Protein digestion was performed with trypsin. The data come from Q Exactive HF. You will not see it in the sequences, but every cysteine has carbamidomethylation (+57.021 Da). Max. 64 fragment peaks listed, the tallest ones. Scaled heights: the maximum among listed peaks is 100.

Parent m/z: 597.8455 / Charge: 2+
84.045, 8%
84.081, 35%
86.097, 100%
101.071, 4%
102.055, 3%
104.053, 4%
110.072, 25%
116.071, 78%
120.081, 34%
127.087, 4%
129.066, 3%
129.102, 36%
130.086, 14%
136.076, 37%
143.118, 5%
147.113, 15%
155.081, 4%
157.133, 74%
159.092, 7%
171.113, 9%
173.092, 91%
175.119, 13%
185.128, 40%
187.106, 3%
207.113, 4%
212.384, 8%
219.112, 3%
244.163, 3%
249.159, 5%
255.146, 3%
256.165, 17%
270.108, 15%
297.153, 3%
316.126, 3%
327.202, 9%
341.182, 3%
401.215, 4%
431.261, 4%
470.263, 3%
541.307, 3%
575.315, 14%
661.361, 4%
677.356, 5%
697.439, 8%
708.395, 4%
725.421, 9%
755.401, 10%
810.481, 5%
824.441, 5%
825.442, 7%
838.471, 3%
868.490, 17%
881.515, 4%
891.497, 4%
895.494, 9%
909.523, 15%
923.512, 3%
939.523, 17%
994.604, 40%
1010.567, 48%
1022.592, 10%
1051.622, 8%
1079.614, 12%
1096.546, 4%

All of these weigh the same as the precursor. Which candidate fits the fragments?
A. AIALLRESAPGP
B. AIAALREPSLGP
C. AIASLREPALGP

AIAALREPSLGP, candidate B.

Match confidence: 99%
Peak identities:
m/z 116.071: y1
m/z 173.092: y2
m/z 470.263: y5
m/z 755.401: y7
m/z 868.490: y8
m/z 939.523: y9
m/z 1010.567: y10
m/z 185.128: b2
m/z 256.165: b3
m/z 327.202: b4
m/z 725.421: b7
m/z 909.523: b9
m/z 1022.592: b10
m/z 1079.614: b11
m/z 155.081: y2-H2O
m/z 708.395: b7-NH3
m/z 891.497: b9-H2O
m/z 157.133: a2
m/z 697.439: a7
m/z 881.515: a9
m/z 994.604: a10
m/z 1051.622: a11
m/z 143.118: LG-CO internal
m/z 171.113: LG internal
m/z 84.045: imm(E-H2O)
m/z 86.097: imm(L/I)
m/z 102.055: imm(E)